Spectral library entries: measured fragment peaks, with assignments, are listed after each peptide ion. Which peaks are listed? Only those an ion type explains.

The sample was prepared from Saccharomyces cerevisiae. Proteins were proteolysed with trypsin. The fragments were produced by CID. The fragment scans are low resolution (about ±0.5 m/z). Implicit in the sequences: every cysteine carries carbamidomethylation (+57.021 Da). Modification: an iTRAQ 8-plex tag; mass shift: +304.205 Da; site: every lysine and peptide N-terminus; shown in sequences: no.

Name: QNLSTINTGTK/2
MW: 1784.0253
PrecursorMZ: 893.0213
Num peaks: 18
433.2 28 b1
451.2 97 y1
609.3 75 y3
660.4 67 b3
710.2 69 y4
806.2 32 y5-18
824.2 65 y5
848.3 49 b5
883.7 33 prec-18^2+
937.4 37 y6
943.4 42 b6-18
961.5 67 b6
1038.5 78 y7
1125.5 78 y8
1176.7 52 b8
1238.7 46 y9
1334.5 100 b10
1352.8 43 y10
Probability correct: 0.99

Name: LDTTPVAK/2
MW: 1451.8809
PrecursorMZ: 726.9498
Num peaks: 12
418.2 26 b1
451.1 31 y1
452.1 13 y1 13C
522.3 30 y2
533.3 100 b2
634.2 24 b3
718.1 100 prec-18^2+
735.3 33 b4
819.4 17 y5
920.4 72 y6
1002.4 33 b7
1035.4 35 y7
Probability correct: 0.99

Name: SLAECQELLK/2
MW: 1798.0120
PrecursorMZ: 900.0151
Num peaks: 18
451.1 99 y1
452.1 15 y1 13C
505.2 38 b2
564.3 32 y2
576.2 29 b3
677.4 56 y3
678.2 31 y3 13C
705.3 23 b4
890.8 17 prec-18^2+
993.6 24 b6
1094.5 33 y6
1122.6 39 b7
1123.5 25 b7 13C
1223.8 37 y7
1235.6 60 b8
1348.8 100 b9
1349.7 48 b9 13C
1408.0 23 y9
Probability correct: 0.99